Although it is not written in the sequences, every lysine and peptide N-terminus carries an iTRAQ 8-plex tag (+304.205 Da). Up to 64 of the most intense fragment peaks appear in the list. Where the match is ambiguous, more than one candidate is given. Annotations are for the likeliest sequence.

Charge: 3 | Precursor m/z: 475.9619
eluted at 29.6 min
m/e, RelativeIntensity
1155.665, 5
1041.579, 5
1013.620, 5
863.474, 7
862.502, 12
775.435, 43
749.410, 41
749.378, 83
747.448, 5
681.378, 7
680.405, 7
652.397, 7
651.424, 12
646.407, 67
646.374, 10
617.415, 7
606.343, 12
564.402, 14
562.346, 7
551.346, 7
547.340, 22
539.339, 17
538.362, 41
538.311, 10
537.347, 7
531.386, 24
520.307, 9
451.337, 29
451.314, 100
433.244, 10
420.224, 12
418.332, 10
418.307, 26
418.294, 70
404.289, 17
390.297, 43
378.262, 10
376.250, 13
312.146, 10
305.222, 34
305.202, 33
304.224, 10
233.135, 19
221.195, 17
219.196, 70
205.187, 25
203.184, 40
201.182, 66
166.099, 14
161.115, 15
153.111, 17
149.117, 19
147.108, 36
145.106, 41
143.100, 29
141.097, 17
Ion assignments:
a1: 390.297
b1: 418.294
y1: 451.314
b2: 531.386
y2: 538.362
b3: 646.407
y3: 651.424
a4: 747.448
b4: 775.435
Best candidate: LIDEISK - 99%
Modifications: only the fixed ones
Explained intensity: 30%
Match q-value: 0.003
Protein: Uncharacterized protein (TEU_08175, A0A097QV03)
Observed mass: 1424.864 Da

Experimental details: The sample analysed here came from Thermococcus eurythermalis. Sample details: strain: A501; material: cells; medium: Thermococcales rich medium; time: mid-exponential phase; mixed conditions: pH 4, pH 7 (control), pH 9; genome: CP008887-CP008888. Digestion enzyme: trypsin. The data come from TripleTOF 5600.